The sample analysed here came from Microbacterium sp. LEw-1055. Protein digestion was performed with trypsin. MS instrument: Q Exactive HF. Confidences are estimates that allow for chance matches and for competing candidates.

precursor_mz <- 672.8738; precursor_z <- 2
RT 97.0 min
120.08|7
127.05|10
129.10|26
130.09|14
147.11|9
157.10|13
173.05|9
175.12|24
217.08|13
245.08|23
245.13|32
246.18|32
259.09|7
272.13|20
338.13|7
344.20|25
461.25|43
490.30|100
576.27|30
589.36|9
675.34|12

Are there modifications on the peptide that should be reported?
None to report.

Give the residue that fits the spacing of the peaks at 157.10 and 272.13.
Taking the difference yields 115.03, in agreement with aspartate (D), residue mass 115.03.

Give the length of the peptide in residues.
It contains 12 residues.

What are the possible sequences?
VGDEEILVPFVK (prob. 99%)

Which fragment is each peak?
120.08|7 imm. F
127.05|10 ?
129.10|26 a2
130.09|14 y1-NH3
147.11|9 y1
157.10|13 b2
173.05|9 int. GD
175.12|24 ?
217.08|13 int. DE-CO
245.08|23 int. DE
245.13|32 int. PF
246.18|32 y2
259.09|7 int. EE
272.13|20 b3
338.13|7 ?
344.20|25 int. VPF
461.25|43 ?
490.30|100 y4
576.27|30 ?
589.36|9 y5
675.34|12 ?

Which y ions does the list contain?
y1, y2, y4 and y5.

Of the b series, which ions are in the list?
b2 and b3.

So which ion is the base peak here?
The ion observed at m/z 490.30 is y4. It represents the last 4 residues (PFVK), charge 1+.